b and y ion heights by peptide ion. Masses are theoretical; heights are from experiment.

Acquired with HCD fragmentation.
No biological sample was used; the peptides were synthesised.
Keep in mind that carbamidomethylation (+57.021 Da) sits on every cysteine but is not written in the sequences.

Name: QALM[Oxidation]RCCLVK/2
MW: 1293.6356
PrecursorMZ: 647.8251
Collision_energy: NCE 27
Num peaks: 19
147.1128 120 y1
200.1030 20 b2
246.1812 70 y2
313.1870 20 b3
359.2653 10 y3
388.6807 20 b6(2+)
468.6960 60 b7(2+)
525.2381 110 b8(2+)
548.2772 30 y8(2+)
574.7723 80 b9(2+)
583.7958 30 y9(2+)
616.3235 999 b5
679.3266 10 y5
835.4277 30 y6
936.3848 20 b7
982.4631 20 y7
1049.4689 80 b8
1095.5471 20 y8
1148.5374 140 b9

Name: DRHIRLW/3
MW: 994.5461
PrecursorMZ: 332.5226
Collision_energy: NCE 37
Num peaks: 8
205.0972 375 y1
272.1353 999 b2
318.1812 111 y2
339.6934 222 b5(2+)
409.1942 694 b3
474.2823 444 y3
522.2783 180 b4
587.3664 375 y4

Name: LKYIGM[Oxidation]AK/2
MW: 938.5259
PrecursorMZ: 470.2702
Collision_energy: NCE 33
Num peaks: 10
147.1128 120 y1
218.1499 100 y2
242.1863 210 b2
365.1853 40 y3
405.2496 110 b3
413.7282 240 y7(2+)
422.2068 360 y4
535.2908 370 y5
698.3542 999 y6
826.4492 80 y7

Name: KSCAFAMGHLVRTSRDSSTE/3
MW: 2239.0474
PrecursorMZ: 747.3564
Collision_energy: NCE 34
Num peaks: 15
148.0604 120 y1
216.1343 90 b2
249.1081 50 y2
376.1649 20 b3
447.2020 20 b4
625.8204 20 y11(2+)
694.3499 40 y12(2+)
722.8606 150 y13(2+)
788.3808 210 y14(2+)
823.8994 430 y15(2+)
882.3799 50 y8
897.4336 539 y16(2+)
932.9521 509 y17(2+)
1012.9675 589 y18(2+)
1056.4835 999 y19(2+)

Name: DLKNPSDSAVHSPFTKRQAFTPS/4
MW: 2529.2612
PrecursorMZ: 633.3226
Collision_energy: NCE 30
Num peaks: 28
106.0499 783 y1
203.1026 135 y2
229.1183 162 b2
328.1741 108 b6(2+)
357.2133 351 b3
385.6876 81 b7(2+)
429.2036 54 b8(2+)
464.7222 27 b9(2+)
471.2562 999 b4
514.2563 27 b10(2+)
568.3090 54 b5
582.7858 324 b11(2+)
627.6586 81 b17(3+)
655.3409 108 b6
683.8593 216 y12(2+)
687.3447 189 y19(3+)
725.3590 54 y20(3+)
752.3888 108 y13(2+)
768.0573 54 y21(3+)
770.3679 216 b7
801.9230 54 y14(2+)
809.0801 405 b22(3+)
862.9338 54 b16(2+)
880.9576 81 y16(2+)
928.4371 81 b9
938.4710 108 y17(2+)
1027.5055 162 b10
1164.5643 54 b11

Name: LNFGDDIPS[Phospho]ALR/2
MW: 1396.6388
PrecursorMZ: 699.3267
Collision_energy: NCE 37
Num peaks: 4
175.1190 619 y1
228.1343 999 b2
288.2030 150 y2
359.2401 140 y3

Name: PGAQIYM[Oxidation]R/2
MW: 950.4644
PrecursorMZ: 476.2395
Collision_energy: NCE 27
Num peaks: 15
155.0815 519 b2
175.1190 120 y1
226.1186 440 b3
322.1544 70 y2
354.1772 410 b4
363.6838 20 y5(2+)
399.2024 10 y6(2+)
467.2613 220 b5
485.2177 500 y3
598.3018 490 y4
630.3246 40 b6
726.3604 360 y5
777.3600 40 b7
797.3975 390 y6
854.4189 999 y7

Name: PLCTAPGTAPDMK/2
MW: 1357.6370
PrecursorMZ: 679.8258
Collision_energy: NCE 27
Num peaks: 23
147.1128 40 y1
211.1441 200 b2
278.1533 140 y2
371.1747 250 b3
408.6996 10 y8(2+)
444.2182 20 y9(2+)
472.2224 100 b4
490.2330 200 y4
543.2595 260 b5
561.2701 60 y5
574.7574 80 y11(2+)
631.2994 20 y12(2+)
640.3123 10 b6
662.3178 40 y6
719.3392 40 y7
798.3815 50 b8
816.3920 999 y8
869.4186 70 b9
887.4291 210 y9
988.4768 240 y10
1081.4983 60 b11
1148.5074 320 y11
1261.5916 40 y12

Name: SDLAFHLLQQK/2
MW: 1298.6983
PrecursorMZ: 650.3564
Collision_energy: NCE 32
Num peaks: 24
147.1128 306 y1
203.0663 322 b2
275.1714 242 y2
316.1503 999 b3
383.7321 290 y6(2+)
387.1874 467 b4
403.2299 226 y3
457.2664 322 y7(2+)
492.7849 338 y8(2+)
513.2744 16 b9(2+)
516.3140 500 y4
534.2559 97 b5
549.3269 548 y9(2+)
606.8404 113 y10(2+)
629.3981 548 y5
671.3148 403 b6
766.4570 854 y6
784.3988 467 b7
897.4828 354 b8
913.5254 660 y7
984.5625 419 y8
1025.5415 258 b9
1097.6466 64 y9
1153.6000 97 b10

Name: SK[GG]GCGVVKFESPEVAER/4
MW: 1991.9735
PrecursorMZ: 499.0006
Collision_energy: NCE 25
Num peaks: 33
175.1190 80 y1
188.1030 30 y3(2+)
237.6372 110 y4(2+)
304.1616 100 y2
330.1772 60 b2
350.6848 450 y6(2+)
352.1632 20 b6(2+)
375.1987 849 y3
387.1987 20 b3
394.2009 30 y7(2+)
401.6974 20 b7(2+)
402.8694 20 b10(3+)
431.8800 20 b11(3+)
464.2310 20 b12(3+)
474.2671 939 y4
539.2791 30 b9(2+)
547.2293 30 b4
596.3038 20 y10(2+)
603.3097 300 y5
603.8004 200 b10(2+)
645.8381 40 y11(2+)
647.3165 999 b11(2+)
695.8428 30 b12(2+)
700.3624 140 y6
703.3192 120 b6
723.8830 30 y13(2+)
760.3641 589 b13(2+)
787.3945 20 y7
802.3876 150 b7
809.8983 30 b14(2+)
1063.5055 30 y9
1206.5936 30 b10
1293.6256 20 b11

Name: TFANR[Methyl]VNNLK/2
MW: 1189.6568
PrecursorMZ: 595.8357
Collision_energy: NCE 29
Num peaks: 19
147.1128 719 y1
249.1234 380 b2
260.1969 310 y2
320.1605 60 b3
374.2398 130 y3
409.2194 70 b7(2+)
436.2591 30 y7(2+)
466.2408 470 b8(2+)
471.7776 220 y8(2+)
488.2827 120 y4
522.7829 200 b9(2+)
545.3118 220 y9(2+)
604.3202 120 b5
703.3886 170 b6
817.4315 270 b7
871.5108 120 y7
931.4744 999 b8
942.5479 470 y8
1044.5585 779 b9

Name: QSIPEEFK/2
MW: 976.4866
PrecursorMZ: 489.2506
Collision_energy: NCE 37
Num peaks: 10
147.1128 539 y1
216.0979 130 b2
294.1812 549 y2
325.1632 350 y5(2+)
329.1819 50 b3
423.2238 220 y3
552.2664 230 y4
649.3192 999 y5
762.4033 90 y6
849.4352 30 y7

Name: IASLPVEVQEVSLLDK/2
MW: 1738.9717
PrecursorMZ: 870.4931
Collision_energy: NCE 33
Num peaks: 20
147.1128 40 y1
185.1284 360 b2
262.1397 100 y2
272.1605 669 b3
375.2238 70 y3
385.2445 40 b4
488.3079 40 y4
575.3399 180 y5
674.4083 110 y6
678.3745 410 y12(2+)
734.9165 50 y13(2+)
803.4509 110 y7
931.5095 180 y8
1030.5779 180 y9
1159.6205 290 y10
1258.6890 110 y11
1355.7417 999 y12
1468.8257 20 y13
1555.8578 50 y14
1626.8949 10 y15